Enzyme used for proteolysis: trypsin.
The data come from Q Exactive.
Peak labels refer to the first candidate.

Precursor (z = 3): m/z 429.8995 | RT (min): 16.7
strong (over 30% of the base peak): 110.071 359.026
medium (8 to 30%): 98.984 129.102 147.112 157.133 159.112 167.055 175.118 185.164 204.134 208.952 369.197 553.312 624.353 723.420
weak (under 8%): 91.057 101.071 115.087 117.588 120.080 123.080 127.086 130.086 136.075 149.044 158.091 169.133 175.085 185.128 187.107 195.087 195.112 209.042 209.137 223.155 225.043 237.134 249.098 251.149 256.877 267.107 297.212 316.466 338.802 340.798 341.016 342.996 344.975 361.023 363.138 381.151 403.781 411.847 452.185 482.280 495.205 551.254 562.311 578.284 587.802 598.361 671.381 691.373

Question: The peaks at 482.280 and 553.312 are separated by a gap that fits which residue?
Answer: The step is 71.032; alanine (A) has residue mass 71.037 and matches it.

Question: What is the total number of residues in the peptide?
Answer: Its length is 12 residues.

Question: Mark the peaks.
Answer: 110.071 imm. H, 157.133 a2, 158.091 y1-NH3, 175.118 y1, 185.128 b2, 363.138 int NEH-H2O, 369.197 y3, 381.151 int NEH, 452.185 int ANEH, 482.280 y4, 553.312 y5, 587.802 y11 2+, 624.353 y6, 723.420 y7

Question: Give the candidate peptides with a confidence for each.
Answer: LANEHVAALGHR, probability 99%